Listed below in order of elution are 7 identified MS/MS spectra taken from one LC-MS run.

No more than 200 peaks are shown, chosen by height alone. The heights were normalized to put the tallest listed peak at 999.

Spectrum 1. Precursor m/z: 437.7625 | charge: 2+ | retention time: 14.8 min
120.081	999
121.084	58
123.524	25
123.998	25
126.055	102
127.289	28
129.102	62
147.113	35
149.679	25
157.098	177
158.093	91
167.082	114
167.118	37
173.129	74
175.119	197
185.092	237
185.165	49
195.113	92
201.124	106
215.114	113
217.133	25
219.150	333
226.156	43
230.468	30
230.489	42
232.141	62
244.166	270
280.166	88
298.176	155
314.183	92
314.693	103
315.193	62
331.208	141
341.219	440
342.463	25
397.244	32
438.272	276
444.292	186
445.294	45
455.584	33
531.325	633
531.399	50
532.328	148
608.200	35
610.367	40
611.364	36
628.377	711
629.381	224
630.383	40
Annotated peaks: {"129.102": "y1-H2O", "147.113": "y1", "157.098": "a2", "167.082": "b2-H2O", "185.092": "b2", "226.156": "y2-H2O", "244.166": "y2", "341.219": "y3", "397.244": "b4"}
Possible peptides:
1. SPVLHPPK [fairly high, 95%]
Mods: none; Calculated monoisotopic mass: 873.5072 Da; Backbone bonds with an ion: 5 of 7; Observed mass: 873.510 Da; Order not fixed by the main ion series: S1-P2, V3-L4

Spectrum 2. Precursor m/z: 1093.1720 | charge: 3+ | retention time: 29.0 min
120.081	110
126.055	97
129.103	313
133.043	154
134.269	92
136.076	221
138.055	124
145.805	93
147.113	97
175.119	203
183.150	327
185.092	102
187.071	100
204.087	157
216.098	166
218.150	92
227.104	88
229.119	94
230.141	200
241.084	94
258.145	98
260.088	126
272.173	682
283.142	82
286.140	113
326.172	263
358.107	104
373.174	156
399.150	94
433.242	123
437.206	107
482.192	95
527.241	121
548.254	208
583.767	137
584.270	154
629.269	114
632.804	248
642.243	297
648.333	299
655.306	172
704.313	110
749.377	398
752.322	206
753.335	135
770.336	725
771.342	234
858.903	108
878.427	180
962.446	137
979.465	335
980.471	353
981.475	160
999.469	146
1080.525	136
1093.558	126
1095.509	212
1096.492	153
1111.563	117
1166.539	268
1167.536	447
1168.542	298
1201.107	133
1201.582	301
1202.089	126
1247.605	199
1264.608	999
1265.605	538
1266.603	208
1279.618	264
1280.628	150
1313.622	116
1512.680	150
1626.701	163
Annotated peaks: {"129.103": "y1-H2O", "133.043": "immonium C(cam)", "147.113": "y1", "185.092": "internal-PS", "187.071": "internal-AD", "216.098": "internal-SQ", "218.150": "y2", "229.119": "internal-ID", "258.145": "internal-LSG", "260.088": "internal-SGD", "286.140": "internal-GDL", "326.172": "internal-DPI", "373.174": "internal-LSGD", "399.150": "internal-PADD", "433.242": "y4", "527.241": "b5", "548.254": "b10++", "583.767": "b11++", "584.270": "y11++", "632.804": "y12++", "642.243": "internal-PADDQD", "648.333": "y6", "655.306": "b6", "704.313": "y13-NH3++", "749.377": "y7", "752.322": "b7-H2O", "770.336": "b7", "771.342": "b7 isotope", "878.427": "y8", "962.446": "b9-H2O", "979.465": "y9", "980.471": "b9", "981.475": "b9 isotope", "1080.525": "y10", "1095.509": "b10", "1166.539": "b11", "1167.536": "y11", "1168.542": "y11 isotope", "1264.608": "y12", "1265.605": "y12 isotope", "1266.603": "y12 2nd isotope", "1279.618": "b12", "1280.628": "b12 isotope", "1626.701": "y15"}
Possible peptides:
1. KPADDQDPIDALSGDLDSC(cam)PSTTETSQNTAK [fairly high, 90%]
Mods: carbamidomethylation on C19; Calculated monoisotopic mass: 3276.4576 Da; Backbone bonds with an ion: 18 of 30; Observed mass: 3276.494 Da; Order not fixed by the main ion series: K1-D5, P8-I9, S13-L16, D17-C19, S26-Q27, N28-T29

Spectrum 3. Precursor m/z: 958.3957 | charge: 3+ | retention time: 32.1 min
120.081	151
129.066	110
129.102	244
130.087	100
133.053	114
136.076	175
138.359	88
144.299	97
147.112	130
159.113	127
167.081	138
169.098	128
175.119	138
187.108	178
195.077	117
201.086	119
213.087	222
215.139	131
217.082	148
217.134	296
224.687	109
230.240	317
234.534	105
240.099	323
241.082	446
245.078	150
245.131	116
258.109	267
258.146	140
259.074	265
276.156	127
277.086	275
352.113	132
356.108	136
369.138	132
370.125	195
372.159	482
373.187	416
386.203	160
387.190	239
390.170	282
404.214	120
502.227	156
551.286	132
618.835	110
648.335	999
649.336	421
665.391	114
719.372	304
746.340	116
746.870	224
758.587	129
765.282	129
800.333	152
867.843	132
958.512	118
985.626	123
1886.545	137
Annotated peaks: {"120.081": "immonium F", "129.102": "y1-H2O", "130.087": "y1-NH3", "147.112": "y1", "213.087": "b2-CH4SO", "258.146": "y2-H2O", "259.074": "b2-H2O", "276.156": "y2", "277.086": "b2", "372.159": "b3-H2O", "373.187": "internal-PFQ", "386.203": "y3-H2O", "387.190": "y3-NH3", "390.170": "b3", "404.214": "y3", "502.227": "internal-PFQE", "551.286": "y4", "648.335": "y5", "649.336": "y5 isotope", "719.372": "y6", "765.282": "b6"}
Possible peptides:
1. EM(ox)LMEDVGSEEEQEEEDEAPFQEK [fairly high, 90%]
Mods: oxidation on M2; Calculated monoisotopic mass: 2872.1426 Da; Backbone bonds with an ion: 9 of 23; Observed mass: 2872.165 Da; Order not fixed by the main ion series: E1-M2, M4-D6, V7-E18

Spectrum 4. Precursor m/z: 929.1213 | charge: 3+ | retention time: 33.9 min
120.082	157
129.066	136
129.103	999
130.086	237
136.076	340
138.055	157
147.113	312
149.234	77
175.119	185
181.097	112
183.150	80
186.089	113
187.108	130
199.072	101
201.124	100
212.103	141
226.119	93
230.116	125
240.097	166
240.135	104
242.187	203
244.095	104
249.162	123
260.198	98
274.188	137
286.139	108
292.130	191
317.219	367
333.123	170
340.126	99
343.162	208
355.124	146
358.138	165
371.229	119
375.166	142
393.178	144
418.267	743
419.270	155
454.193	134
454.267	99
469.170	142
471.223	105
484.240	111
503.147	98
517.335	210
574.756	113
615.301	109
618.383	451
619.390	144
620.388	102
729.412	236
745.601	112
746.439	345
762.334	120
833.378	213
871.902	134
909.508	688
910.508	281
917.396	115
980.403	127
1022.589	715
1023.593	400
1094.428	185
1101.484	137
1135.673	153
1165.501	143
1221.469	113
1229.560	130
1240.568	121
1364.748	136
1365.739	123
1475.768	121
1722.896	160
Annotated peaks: {"129.103": "y1-H2O", "130.086": "y1-NH3", "136.076": "immonium Y", "147.113": "y1", "186.089": "internal-NA", "201.124": "y4-NH3++", "242.187": "b2", "244.095": "internal-QD", "260.198": "y2", "292.130": "internal-YQ", "317.219": "y3", "333.123": "internal-AM(ox)N", "343.162": "internal-DNI", "358.138": "internal-QDN", "371.229": "b3", "375.166": "internal-YQT-H2O", "393.178": "internal-YQT", "418.267": "y4", "419.270": "y4 isotope", "471.223": "internal-QDNI", "517.335": "y5", "615.301": "b5", "618.383": "y6", "619.390": "y6 isotope", "620.388": "y6 2nd isotope", "729.412": "y7-NH3", "746.439": "y7", "762.334": "b6", "833.378": "b7", "909.508": "y8", "910.508": "y8 isotope", "980.403": "b8", "1022.589": "y9", "1023.593": "y9 isotope", "1101.484": "b10-CH4SO", "1135.673": "y10", "1364.748": "y12", "1475.768": "y13-NH3"}
Possible peptides:
1. LKEEDM(ox)AM(ox)NAQQDNILYQTVTGLK [high, 99%]
Mods: oxidation on M6 and oxidation on M8; Calculated monoisotopic mass: 2784.3310 Da; Backbone bonds with an ion: 17 of 23; Observed mass: 2784.342 Da; Order not fixed by the main ion series: L1-K2, E4-D5, N9-Q12, D13-N14

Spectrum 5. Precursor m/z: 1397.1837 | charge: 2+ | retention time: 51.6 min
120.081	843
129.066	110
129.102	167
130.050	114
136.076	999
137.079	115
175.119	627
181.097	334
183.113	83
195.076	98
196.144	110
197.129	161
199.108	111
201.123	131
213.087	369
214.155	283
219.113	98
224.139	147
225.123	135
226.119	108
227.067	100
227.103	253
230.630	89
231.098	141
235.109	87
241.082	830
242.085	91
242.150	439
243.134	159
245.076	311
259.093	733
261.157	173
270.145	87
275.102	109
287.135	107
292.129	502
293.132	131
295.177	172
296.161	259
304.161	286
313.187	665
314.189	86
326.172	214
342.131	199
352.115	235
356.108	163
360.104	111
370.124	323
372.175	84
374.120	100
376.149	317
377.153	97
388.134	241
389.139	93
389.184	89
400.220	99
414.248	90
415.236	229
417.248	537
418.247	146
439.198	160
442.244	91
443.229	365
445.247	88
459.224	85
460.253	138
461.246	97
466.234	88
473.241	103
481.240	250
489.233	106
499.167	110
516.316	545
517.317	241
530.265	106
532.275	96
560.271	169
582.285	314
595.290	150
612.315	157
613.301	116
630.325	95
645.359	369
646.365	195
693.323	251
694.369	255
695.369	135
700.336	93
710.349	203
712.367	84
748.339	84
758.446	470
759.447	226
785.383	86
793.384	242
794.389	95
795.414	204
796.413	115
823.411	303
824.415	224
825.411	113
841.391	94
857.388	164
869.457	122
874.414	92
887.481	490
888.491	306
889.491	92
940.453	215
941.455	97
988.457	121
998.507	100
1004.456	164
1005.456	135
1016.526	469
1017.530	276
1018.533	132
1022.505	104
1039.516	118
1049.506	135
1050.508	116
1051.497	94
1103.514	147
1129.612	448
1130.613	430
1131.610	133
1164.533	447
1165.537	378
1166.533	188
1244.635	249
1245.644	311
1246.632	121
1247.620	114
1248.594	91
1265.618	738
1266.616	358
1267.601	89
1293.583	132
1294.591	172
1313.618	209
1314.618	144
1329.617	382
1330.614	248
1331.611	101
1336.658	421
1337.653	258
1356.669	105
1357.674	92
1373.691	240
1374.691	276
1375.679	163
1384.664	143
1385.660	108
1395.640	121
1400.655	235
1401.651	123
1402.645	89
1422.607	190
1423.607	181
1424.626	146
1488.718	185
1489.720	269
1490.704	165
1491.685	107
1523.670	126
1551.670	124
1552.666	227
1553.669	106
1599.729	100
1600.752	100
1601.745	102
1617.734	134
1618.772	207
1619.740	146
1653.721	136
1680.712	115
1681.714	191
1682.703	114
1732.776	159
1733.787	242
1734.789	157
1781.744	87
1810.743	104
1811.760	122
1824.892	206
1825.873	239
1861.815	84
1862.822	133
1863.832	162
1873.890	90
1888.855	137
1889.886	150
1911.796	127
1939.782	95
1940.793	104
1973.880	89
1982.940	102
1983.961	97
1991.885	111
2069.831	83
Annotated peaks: {"120.081": "immonium F", "129.102": "y1-H2O", "136.076": "immonium Y", "137.079": "immonium Y isotope", "214.155": "a2", "224.139": "b2-H2O", "225.123": "b2-NH3", "242.150": "b2", "261.157": "y2", "287.135": "internal-QTG", "295.177": "b3-H2O", "296.161": "b3-NH3", "313.187": "b3", "314.189": "b3 isotope", "326.172": "internal-PEV", "376.149": "internal-PDY", "377.153": "internal-PDY isotope", "442.244": "b4-H2O", "443.229": "b4-NH3", "445.247": "internal-YIAP", "460.253": "b4", "473.241": "internal-PEVF", "481.240": "y4", "489.233": "internal-PDYI", "530.265": "b5-NH3", "560.271": "internal-PDYIA", "582.285": "y5", "630.325": "b6-H2O", "693.323": "y6-NH3", "710.349": "y6", "748.339": "internal-PEVFM(ox)Q", "793.384": "y7-CH4SO", "794.389": "y7-CH4SO isotope", "857.388": "y7", "940.453": "y8-CH4SO", "941.455": "y8-CH4SO isotope", "1004.456": "y8", "1005.456": "y8 isotope", "1039.516": "y9-CH4SO", "1103.514": "y9", "1265.618": "y11-CH4SO", "1266.616": "y11-CH4SO isotope", "1267.601": "y23-H2O++", "1329.617": "y11", "1330.614": "y11 isotope", "1331.611": "y11 2nd isotope", "1336.658": "y12-CH4SO", "1337.653": "y12-CH4SO isotope", "1400.655": "y12", "1401.651": "y12 isotope", "1402.645": "y12 2nd isotope", "1824.892": "y16-CH4SO", "1982.940": "y18-CH4SO"}
Possible peptides:
1. QLAFSTVGTPDYIAPEVFM(ox)QTGYNK [high, 99%]
Mods: oxidation on M19; Calculated monoisotopic mass: 2792.3367 Da; Backbone bonds with an ion: 12 of 24; Observed mass: 2792.353 Da; Order not fixed by the main ion series: Q1-L2, S5-I13, P15-E16, G22-Y23, N24-K25

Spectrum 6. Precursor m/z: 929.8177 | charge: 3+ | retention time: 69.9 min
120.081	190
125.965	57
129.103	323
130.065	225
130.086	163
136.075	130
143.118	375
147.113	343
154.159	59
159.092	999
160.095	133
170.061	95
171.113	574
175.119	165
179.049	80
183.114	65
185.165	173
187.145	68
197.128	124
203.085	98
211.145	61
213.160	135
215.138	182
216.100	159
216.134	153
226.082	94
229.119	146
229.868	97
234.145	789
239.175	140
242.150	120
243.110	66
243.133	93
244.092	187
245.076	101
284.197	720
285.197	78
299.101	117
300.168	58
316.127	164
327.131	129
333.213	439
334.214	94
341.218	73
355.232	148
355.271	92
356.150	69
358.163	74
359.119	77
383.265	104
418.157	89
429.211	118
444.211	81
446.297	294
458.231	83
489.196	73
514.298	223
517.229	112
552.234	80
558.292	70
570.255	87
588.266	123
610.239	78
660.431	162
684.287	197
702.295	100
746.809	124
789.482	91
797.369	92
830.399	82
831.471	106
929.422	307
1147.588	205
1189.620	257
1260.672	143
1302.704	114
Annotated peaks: {"129.103": "y1-H2O", "130.086": "y1-NH3", "143.118": "a2", "147.113": "y1", "159.092": "immonium W", "160.095": "immonium W isotope", "171.113": "b2", "185.165": "internal-LV-CO", "213.160": "internal-LV", "215.138": "y4-NH3++", "216.100": "internal-SGA", "216.134": "y2-H2O", "226.082": "internal-EN-H2O", "229.119": "internal-VE", "234.145": "y2", "243.133": "internal-EL", "244.092": "internal-EN", "245.076": "internal-DE", "284.197": "b3", "285.197": "b3 isotope", "316.127": "internal-WE", "333.213": "y3", "334.214": "y3 isotope", "355.271": "a4", "358.163": "internal-ELD", "359.119": "internal-DEN", "383.265": "b4", "429.211": "internal-ELW", "446.297": "y4", "660.431": "y6", "789.482": "y7", "1147.588": "y10", "1260.672": "y11"}
Possible peptides:
1. GILVASDSGAVELWELDENETLIVSK [fairly high, 90%]
Mods: none; Calculated monoisotopic mass: 2786.4226 Da; Backbone bonds with an ion: 11 of 25; Observed mass: 2786.431 Da; Order not fixed by the main ion series: G1-I2, A5-E15, D17-N19, T21-L22

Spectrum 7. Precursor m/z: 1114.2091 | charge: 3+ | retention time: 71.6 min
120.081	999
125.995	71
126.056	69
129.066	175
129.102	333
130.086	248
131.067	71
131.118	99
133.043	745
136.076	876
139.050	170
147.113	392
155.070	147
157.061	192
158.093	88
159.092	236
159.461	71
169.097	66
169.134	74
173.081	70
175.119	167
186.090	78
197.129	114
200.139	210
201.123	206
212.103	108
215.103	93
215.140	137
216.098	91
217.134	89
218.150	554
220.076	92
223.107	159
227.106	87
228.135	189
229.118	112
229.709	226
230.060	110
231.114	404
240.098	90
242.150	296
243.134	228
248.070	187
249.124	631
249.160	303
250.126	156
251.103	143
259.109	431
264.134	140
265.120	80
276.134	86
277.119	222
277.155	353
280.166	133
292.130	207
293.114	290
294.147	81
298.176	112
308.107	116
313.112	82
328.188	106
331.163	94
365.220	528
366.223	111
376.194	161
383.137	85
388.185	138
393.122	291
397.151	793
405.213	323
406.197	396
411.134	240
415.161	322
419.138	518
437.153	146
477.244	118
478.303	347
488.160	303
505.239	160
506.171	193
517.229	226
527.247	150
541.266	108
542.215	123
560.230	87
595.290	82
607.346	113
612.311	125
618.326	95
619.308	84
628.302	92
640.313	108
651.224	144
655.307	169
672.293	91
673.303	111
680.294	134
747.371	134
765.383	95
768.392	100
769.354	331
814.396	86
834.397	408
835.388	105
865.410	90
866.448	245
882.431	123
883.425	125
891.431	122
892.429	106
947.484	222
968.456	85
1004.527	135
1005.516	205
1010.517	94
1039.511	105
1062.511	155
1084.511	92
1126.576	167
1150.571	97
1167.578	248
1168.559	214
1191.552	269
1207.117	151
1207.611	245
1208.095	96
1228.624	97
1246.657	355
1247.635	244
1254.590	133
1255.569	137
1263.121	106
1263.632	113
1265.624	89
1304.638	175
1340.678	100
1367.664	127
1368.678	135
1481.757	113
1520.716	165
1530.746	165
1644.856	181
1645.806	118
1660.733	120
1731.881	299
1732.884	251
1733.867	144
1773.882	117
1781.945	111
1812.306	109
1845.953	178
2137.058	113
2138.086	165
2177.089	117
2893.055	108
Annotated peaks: {"120.081": "immonium F", "129.102": "y1-H2O", "130.086": "y1-NH3", "133.043": "immonium C(cam)", "136.076": "immonium Y", "147.113": "y1", "200.139": "y2-H2O", "201.123": "y2-NH3", "218.150": "y2", "249.124": "a2", "250.126": "a2 isotope", "259.109": "b2-H2O", "277.119": "b2", "365.220": "y3", "366.223": "y3 isotope", "388.185": "internal-YLE-H2O", "393.122": "internal-C(cam)SY-H2O", "405.213": "internal-YLQ", "406.197": "internal-YLE", "411.134": "internal-C(cam)SY", "419.138": "b3-H2O", "437.153": "b3", "477.244": "internal-PPPNA", "478.303": "y4", "506.171": "b4-H2O", "607.346": "y5", "640.313": "internal-PPPNAY", "866.448": "y15++", "1004.527": "y17++", "1207.117": "y20++", "1207.611": "y20++ isotope", "1228.624": "y11-H2O", "1246.657": "y11", "1644.856": "y14", "1731.881": "y15", "1732.884": "y15 isotope", "2137.058": "y18"}
Possible peptides:
1. EFC(cam)SYLQYLEYLSQNRPPPNAYELFAK [high, 99%]
Mods: carbamidomethylation on C3; Calculated monoisotopic mass: 3339.5911 Da; Backbone bonds with an ion: 13 of 26; Observed mass: 3339.605 Da; Order not fixed by the main ion series: E1-F2, S4-Q7, Y8-L9, Y11-L12, Q14-R16, P17-Y22

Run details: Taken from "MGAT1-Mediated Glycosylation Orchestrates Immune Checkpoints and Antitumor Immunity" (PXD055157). The sample was sourced from Homo sapiens. Recorded for this sample: strain: MDA-MB-468; material: cell lysate; extract: anti-Flag immunopurification, on-bead digest. Proteolysis was carried out with trypsin. Note that the data were acquired on Q Exactive Plus with HCD fragmentation.